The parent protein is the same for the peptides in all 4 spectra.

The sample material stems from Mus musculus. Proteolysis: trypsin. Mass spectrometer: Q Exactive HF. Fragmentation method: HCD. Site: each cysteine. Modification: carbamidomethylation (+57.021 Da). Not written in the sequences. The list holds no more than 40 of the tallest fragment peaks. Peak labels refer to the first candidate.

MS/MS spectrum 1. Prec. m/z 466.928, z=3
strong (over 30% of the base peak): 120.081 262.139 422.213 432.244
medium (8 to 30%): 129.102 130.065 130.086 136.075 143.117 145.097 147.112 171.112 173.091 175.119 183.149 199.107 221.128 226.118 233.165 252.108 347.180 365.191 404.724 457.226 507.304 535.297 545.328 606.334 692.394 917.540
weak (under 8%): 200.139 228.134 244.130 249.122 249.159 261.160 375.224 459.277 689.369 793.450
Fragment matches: 147.112: y1 +K | 262.139: y2 +D | 375.224: y3 +L | 432.244: y4 +G | 545.328: y5 +I | 692.394: y6 +F | 793.450: y7 +T | 252.108: b2 +HN | 365.191: b3 +I | 422.213: b4 +G | 535.297: b5 +I | 606.334: b6 +A | 129.102: y1-18 | 130.086: y1-17 | 244.130: y2-18 | 347.180: b3-18 | 689.369: b7-18 | 507.304: a5 | 143.117: internal-IG-28 | 145.097: internal-AT-28 | 171.112: internal-IG | 173.091: internal-AT | 200.139: internal-NI-28 | 221.128: internal-TF-28 | 228.134: internal-NI | 233.165: internal-FI-28 | 249.122: internal-TF | 261.160: internal-FI | 120.081: Imm-F
Hits:
#1 HNIGIATFIGLDK, probability 99%

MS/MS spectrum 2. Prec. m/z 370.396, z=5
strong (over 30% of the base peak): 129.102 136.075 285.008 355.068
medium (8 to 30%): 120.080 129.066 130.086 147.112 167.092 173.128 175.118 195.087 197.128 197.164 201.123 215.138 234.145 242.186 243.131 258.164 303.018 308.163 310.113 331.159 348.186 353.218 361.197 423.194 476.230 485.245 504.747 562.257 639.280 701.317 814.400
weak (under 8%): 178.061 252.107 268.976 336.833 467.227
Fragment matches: 147.112: y1 +K | 234.145: y2 +S | 348.186: y3 +N | 485.245: y4 +H | 701.317: y6 +SE | 814.400: y7 +I | 476.230: y8(2+) +H | 504.747: y9(2+) +G | 336.833: y9(3+) | 562.257: y10(2+) +D | 242.186: b2 +LK | 129.102: y1-18 | 130.086: y1-17 | 331.159: y3-17 | 467.227: y4-18 | 310.113: internal-DGH | 423.194: internal-IDGH
Hits:
#1 LKLEQIDGHISEHNSK, probability 99%

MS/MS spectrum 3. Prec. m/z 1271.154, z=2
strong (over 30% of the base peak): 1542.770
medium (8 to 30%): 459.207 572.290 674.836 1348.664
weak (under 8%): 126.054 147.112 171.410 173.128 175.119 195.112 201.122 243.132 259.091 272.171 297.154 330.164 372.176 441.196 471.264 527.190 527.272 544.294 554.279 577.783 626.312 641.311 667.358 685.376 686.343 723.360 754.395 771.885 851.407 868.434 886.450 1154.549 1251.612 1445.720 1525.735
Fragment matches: 175.119: y1 +R | 272.171: y2 +P | 471.264: y5 +AGA | 1154.549: y12 | 577.783: y12(2+) | 1251.612: y13 +P | 626.312: y13(2+) | 1348.664: y14 +P | 674.836: y14(2+) | 1445.720: y15 +P | 723.360: y15(2+) | 1542.770: y16 +P | 771.885: y16(2+) | 201.122: b2 +SL | 330.164: b3 +E | 459.207: b4 +E | 572.290: b5 +I | 685.376: b6 +L | 886.450: b8 +NS | 1525.735: y16-17 | 441.196: b4-18 | 554.279: b5-18 | 667.358: b6-18 | 868.434: b8-18 | 173.128: a2 | 544.294: a5 | 195.112: internal-PP | 243.132: internal-LE | 259.091: internal-EE | 297.154: internal-AGAP | 372.176: internal-LEE
Hits:
#1 SLEEILNSIPPPPPPAMASEAGAPR, probability 99%

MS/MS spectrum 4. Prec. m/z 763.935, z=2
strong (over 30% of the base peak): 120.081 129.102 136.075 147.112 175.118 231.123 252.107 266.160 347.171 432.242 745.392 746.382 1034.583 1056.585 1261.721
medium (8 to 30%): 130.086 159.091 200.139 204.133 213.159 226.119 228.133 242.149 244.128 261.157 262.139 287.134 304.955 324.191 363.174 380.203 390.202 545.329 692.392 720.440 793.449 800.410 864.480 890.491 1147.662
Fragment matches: 147.112: y1 +K | 262.139: y2 +D | 432.242: y4 +GL | 545.329: y5 +I | 692.392: y6 +F | 793.449: y7 +T | 864.480: y8 +A | 1034.583: y10 +GI | 1147.662: y11 +I | 1261.721: y12 +N | 266.160: b2 +KH | 380.203: b3 +N | 129.102: y1-18 | 130.086: y1-17 | 244.128: y2-18 | 363.174: b3-17 | 242.149: internal-GIA | 120.081: Imm-F
Hits:
#1 KHNIGIATFIGLDK, probability 99%

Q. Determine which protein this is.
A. Structural maintenance of chromosomes protein 4 (Smc4, Q8CG47).

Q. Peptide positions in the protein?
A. SLEEILNSIPPPPPPAMASEAGAPR (55-79), KHNIGIATFIGLDK (658-671), HNIGIATFIGLDK (659-671), LKLEQIDGHISEHNSK (1014-1029).

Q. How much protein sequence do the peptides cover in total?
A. 4% (55 of 1286 residues).